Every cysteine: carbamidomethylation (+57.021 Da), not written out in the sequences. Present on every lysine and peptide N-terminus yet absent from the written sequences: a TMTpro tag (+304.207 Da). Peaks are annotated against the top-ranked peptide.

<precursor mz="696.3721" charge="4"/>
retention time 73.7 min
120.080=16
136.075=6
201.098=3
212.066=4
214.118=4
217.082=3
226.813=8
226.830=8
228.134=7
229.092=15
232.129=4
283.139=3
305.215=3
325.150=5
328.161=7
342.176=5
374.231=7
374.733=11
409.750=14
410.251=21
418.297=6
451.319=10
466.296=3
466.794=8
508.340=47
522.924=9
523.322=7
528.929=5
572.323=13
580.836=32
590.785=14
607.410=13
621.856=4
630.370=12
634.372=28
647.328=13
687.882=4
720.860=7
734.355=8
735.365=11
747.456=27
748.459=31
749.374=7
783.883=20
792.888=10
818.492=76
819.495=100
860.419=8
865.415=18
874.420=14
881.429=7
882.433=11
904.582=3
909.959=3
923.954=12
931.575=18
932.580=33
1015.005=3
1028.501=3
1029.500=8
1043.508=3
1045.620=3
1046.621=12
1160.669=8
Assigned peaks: 120.080 -> immonium F | 136.075 -> immonium Y | 305.215 -> cleaved tag | 451.319 -> y(1) | 508.340 -> y(2) | 528.929 -> b(12) 3+ | 590.785 -> b(8) 2+ | 607.410 -> y(3) | 647.328 -> b(9) 2+ | 720.860 -> b(10) 2+ | 749.374 -> b(11) 2+ | 783.883 -> b(12)-H2O 2+ | 792.888 -> b(12) 2+ | 865.415 -> b(13)-H2O 2+ | 874.420 -> b(13) 2+ | 923.954 -> b(14) 2+ | 1015.005 -> b(16)-H2O 2+ | 1043.508 -> b(7)
Matches:
1. TVNDGHDHLFGSYVLSEVGK: confident
Mods: only the fixed ones; Chemical formula: C112[13C]14H194N28[15N]4O38; Error: +0.4 ppm; Intensity explained: 26%; Bonds covered: 11 of 19; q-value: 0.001; From protein: diguanylate cyclase (pleD, Q6MQU2); Taxon: Bdellovibrio bacteriovorus; Measured neutral mass: 2781.459 Da; Order not shown by the fragments: T1-D7, L15-E17

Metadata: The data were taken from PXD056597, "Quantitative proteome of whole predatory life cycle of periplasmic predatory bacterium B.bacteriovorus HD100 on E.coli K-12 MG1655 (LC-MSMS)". Sample organism: Bdellovibrio bacteriovorus HD100. The sample: strain: HD100 and K-12 MG1655; material: cell pellet; genotype: wild type; medium: Ca/HEPES buffer. Enzyme: trypsin. The instrument in this experiment was Orbitrap Fusion Lumos.